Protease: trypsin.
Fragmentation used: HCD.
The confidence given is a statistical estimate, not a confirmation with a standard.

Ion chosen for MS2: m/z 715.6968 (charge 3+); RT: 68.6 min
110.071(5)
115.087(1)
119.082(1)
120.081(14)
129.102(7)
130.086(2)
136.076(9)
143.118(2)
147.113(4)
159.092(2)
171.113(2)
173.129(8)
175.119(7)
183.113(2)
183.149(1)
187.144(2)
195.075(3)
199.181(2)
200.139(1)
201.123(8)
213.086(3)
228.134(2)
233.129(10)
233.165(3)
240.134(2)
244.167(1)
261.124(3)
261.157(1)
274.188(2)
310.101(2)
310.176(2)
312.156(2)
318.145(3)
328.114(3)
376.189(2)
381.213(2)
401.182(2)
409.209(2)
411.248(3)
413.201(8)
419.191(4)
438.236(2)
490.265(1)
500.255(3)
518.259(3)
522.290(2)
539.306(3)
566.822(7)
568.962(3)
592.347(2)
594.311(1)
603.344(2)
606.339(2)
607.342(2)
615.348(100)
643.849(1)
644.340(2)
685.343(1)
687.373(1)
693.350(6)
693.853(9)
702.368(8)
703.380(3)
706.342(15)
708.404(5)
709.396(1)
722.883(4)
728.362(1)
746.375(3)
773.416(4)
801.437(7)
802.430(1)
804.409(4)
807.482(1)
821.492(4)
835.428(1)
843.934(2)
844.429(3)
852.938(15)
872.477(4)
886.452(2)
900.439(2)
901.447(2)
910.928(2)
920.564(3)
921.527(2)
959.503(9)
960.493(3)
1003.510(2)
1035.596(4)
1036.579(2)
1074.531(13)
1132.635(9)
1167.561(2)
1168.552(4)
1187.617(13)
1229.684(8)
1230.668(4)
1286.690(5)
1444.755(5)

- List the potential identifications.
  [Gln->pyro-Glu]-QTDIPYGTVLDSAVYQHVR
Estimated probability: 0.90
Next best: none close

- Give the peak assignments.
  852.938 -> y15^2; 1187.617 -> y10; 1074.531 -> y9; 136.076 -> imm Y; 959.503 -> y8; 702.368 -> y5; 175.119 -> y1; 801.437 -> y6; 1444.755 -> y13; 110.071 -> imm H; 1286.690 -> y11; 722.883 -> y13^2; 804.409 -> y14^2; 1168.552 -> b11-18; 872.477 -> y7; 419.191 -> int PYGT; 195.075 -> b2-18; 318.145 -> int PYG; 844.429 -> y15-17^2; 539.306 -> y4; 328.114 -> b3; 213.086 -> b2; 411.248 -> y3; 518.259 -> int PYGTV; 274.188 -> y2; 843.934 -> y15-18^2; 310.101 -> b3-18; 643.849 -> y11^2; 594.311 -> y10^2; 685.343 -> y5-17